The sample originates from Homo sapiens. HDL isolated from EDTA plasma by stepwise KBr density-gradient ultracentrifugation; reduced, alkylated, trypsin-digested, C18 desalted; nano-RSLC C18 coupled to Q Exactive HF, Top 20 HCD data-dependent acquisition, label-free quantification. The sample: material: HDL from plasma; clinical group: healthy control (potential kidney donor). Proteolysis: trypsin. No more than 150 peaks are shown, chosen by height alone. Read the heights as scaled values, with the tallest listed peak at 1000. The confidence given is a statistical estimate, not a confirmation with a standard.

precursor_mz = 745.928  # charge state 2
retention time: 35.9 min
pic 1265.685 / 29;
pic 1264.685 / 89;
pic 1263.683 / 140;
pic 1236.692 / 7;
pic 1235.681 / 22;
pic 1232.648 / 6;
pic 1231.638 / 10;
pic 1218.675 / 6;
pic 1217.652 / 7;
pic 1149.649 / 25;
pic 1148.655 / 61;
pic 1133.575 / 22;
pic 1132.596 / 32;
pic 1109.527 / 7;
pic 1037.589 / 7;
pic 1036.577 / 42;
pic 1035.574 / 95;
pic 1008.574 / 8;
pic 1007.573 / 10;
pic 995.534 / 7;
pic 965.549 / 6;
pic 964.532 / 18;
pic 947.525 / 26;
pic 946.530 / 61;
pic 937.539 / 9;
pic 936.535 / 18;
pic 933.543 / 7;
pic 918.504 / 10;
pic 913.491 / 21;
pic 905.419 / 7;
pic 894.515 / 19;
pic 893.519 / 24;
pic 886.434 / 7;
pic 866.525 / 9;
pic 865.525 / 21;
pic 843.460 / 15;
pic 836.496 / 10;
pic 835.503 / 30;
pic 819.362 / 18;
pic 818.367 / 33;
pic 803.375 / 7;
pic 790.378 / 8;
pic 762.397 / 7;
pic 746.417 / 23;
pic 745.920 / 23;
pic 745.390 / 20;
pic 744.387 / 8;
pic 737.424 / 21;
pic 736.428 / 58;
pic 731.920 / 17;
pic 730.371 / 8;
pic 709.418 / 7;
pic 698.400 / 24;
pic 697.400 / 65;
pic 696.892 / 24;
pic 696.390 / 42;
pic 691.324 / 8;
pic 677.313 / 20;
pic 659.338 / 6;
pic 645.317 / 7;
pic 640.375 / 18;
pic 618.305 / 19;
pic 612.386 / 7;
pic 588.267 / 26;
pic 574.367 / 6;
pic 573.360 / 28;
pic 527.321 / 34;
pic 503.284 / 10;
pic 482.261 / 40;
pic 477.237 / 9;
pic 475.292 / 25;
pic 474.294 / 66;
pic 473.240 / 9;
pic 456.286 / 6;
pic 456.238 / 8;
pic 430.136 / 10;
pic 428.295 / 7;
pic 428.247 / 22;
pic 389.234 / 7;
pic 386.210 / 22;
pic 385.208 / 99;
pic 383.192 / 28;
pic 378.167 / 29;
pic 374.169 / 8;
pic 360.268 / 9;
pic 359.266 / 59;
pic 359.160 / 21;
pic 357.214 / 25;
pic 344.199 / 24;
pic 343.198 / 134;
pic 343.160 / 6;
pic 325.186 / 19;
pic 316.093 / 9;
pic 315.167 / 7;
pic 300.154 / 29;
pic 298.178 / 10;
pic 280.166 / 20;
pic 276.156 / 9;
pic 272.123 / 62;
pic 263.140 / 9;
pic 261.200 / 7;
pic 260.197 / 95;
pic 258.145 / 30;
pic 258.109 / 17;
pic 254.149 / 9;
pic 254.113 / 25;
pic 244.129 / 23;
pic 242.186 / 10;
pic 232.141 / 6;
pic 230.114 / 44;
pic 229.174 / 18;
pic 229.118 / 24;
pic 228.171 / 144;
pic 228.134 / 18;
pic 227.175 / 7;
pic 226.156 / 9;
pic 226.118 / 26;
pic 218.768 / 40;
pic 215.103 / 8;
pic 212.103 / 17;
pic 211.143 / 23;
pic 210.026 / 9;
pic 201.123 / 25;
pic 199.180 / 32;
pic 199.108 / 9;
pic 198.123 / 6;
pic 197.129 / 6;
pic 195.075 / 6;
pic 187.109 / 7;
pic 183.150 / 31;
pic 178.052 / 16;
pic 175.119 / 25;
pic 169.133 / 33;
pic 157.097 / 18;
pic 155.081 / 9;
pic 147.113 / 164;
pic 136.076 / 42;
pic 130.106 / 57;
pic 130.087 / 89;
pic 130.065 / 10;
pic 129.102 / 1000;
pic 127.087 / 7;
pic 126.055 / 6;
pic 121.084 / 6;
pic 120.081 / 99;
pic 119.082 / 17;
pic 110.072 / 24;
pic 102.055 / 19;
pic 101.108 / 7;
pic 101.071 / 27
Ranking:
- VKDLAT[+27.9949]VYVDVLK 90%
Monoisotopic mass: 1489.8392 Da
Cleavages seen: 12 of 12
Protein match: Apolipoprotein A-I (APOA1, P02647)
What each peak is: 101.108 immonium K | 129.102 y1-H2O | 130.087 y1-NH3 | 130.106 y1-H2O isotope | 136.076 immonium Y | 147.113 y1 | 211.143 b2-NH3 | 228.171 b2 | 229.174 b2 isotope | 242.186 y2-H2O | 260.197 y2 | 261.200 y2 isotope | 300.154 int DLA | 325.186 b3-H2O | 343.198 b3 | 344.199 b3 isotope | 357.214 int KDL | 359.266 y3 | 360.268 y3 isotope | 378.167 int YVD | 456.286 b4 | 474.294 y4 | 477.237 int VYVD | 527.321 b5 | 573.360 y5 | 574.367 y5 isotope | 696.390 y12^2 | 696.892 y12^2 isotope | 736.428 y6 | 835.503 y7 | 918.504 b8 | 946.530 y8-H2O | 947.525 y8-H2O isotope | 964.532 y8 | 1035.574 y9 | 1036.577 y9 isotope | 1132.596 b10 | 1148.655 y10 | 1149.649 y10 isotope | 1263.683 y11 | 1264.685 y11 isotope | 1265.685 y11 2nd isotope